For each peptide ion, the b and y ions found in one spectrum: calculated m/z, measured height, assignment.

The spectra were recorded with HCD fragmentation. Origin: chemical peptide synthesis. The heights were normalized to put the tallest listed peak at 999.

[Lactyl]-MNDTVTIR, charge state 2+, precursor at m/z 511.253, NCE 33
BEGIN PEAKS
175.12;999 [y(1)]
204.07;149 [b(1)]
288.20;166 [y(2)]
318.11;119 [b(2)]
389.25;377 [y(3)]
488.32;360 [y(4)]
589.37;661 [y(5)]
704.39;411 [y(6)]
818.44;537 [y(7)]
END PEAKS

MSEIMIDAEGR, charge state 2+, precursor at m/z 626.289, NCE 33
BEGIN PEAKS
175.12;298 [y(1)]
219.08;160 [b(2)]
232.14;214 [y(2)]
348.12;331 [b(3)]
361.18;58 [y(3)]
432.22;339 [y(4)]
461.21;106 [b(4)]
547.25;373 [y(5)]
660.33;537 [y(6)]
791.37;999 [y(7)]
904.46;467 [y(8)]
1033.50;221 [y(9)]
1120.53;264 [y(10)]
END PEAKS

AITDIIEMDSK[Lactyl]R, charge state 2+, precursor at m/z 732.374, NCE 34
BEGIN PEAKS
175.12;999 [y(1)]
185.13;506 [b(2)]
286.18;111 [b(3)]
401.20;356 [b(4)]
462.27;174 [y(3)]
577.29;151 [y(4)]
589.79;140 [y(9)++]
708.33;206 [y(5)]
837.38;276 [y(6)]
950.46;427 [y(7)]
END PEAKS

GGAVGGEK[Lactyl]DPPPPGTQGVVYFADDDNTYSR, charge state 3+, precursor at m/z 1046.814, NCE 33
BEGIN PEAKS
175.12;227 [y(1)]
186.09;254 [b(3)]
262.15;153 [y(2)]
285.16;236 [b(4)]
342.18;86 [b(5)]
425.21;120 [y(3)]
528.24;84 [b(7)]
640.30;450 [y(5)]
728.36;218 [b(8)]
755.33;446 [y(6)]
787.88;240 [b(17)++]
843.38;589 [b(9)]
870.36;388 [y(7)]
940.44;117 [b(10)]
985.39;748 [y(8)]
1037.49;390 [b(11)]
1051.48;302 [y(19)++]
1056.42;999 [y(9)]
1134.54;237 [b(12)]
1203.49;990 [y(10)]
1366.55;933 [y(11)]
1389.66;85 [b(15)]
1465.62;651 [y(12)]
1621.71;119 [y(14)]
END PEAKS

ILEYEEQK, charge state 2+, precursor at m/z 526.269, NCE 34
BEGIN PEAKS
147.11;166 [y(1)]
227.18;359 [b(2)]
267.13;62 [y(4)++]
275.17;211 [y(2)]
356.22;47 [b(3)]
404.21;111 [y(3)]
533.26;138 [y(4)]
696.32;441 [y(5)]
825.36;999 [y(6)]
938.45;484 [y(7)]
END PEAKS

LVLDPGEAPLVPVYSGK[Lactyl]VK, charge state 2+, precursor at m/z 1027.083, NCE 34
BEGIN PEAKS
147.11;52 [y(1)]
213.16;328 [b(2)]
246.18;23 [y(2)]
326.24;24 [b(3)]
441.27;58 [b(4)]
446.30;44 [y(3)]
503.32;79 [y(4)]
590.35;136 [y(5)]
724.39;47 [b(7)]
753.41;147 [y(6)]
795.42;74 [b(8)]
806.95;17 [y(15)++]
852.48;21 [y(7)]
892.48;22 [b(9)]
949.54;999 [y(8)]
1048.60;111 [y(9)]
1161.69;42 [y(10)]
1258.74;555 [y(11)]
1329.78;134 [y(12)]
1458.82;18 [y(13)]
1515.84;29 [y(14)]
1612.89;150 [y(15)]
END PEAKS

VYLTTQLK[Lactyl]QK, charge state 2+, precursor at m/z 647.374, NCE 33
BEGIN PEAKS
147.11;154 [y(1)]
263.14;858 [b(2)]
275.17;97 [y(2)]
376.22;87 [b(3)]
409.24;38 [y(6)++]
459.77;23 [y(7)++]
475.29;370 [y(3)]
477.27;26 [b(4)]
588.37;237 [y(4)]
716.43;220 [y(5)]
817.48;524 [y(6)]
918.53;999 [y(7)]
1031.61;843 [y(8)]
1194.67;132 [y(9)]
END PEAKS